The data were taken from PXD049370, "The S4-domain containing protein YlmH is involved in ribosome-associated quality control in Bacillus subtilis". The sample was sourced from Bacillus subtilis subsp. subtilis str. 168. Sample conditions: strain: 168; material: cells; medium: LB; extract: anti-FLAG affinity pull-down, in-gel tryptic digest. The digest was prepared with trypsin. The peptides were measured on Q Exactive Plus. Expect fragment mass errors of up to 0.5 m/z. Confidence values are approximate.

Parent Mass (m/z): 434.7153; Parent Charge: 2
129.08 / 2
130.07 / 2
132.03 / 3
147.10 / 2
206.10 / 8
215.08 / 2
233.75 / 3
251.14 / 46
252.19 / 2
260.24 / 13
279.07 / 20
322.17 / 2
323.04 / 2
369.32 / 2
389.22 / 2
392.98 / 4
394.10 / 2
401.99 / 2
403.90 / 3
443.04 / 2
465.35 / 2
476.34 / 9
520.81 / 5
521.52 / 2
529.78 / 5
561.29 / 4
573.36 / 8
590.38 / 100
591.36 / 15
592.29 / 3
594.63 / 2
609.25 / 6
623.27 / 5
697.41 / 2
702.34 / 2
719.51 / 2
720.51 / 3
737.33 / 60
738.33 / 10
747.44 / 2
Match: MFNSEIK
Confidence: very strong
Alternative assignments: -
Molecular formula: C38H61N9O12S | Calculated mass: 867.4160 Da | Intensity explained: 79% | Bonds covered: 6 of 6 | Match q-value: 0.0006 | Order not fixed by the main ion series: none
Explained peaks: y1 at 147.10, a2 at 251.14, y2 at 260.24, b2 at 279.07, y6++ at 369.32, y3 at 389.22, y4 at 476.34, y5-NH3 at 573.36, y5 at 590.38, y5 isotope at 591.36, b5 at 609.25, y6 at 737.33, y6 isotope at 738.33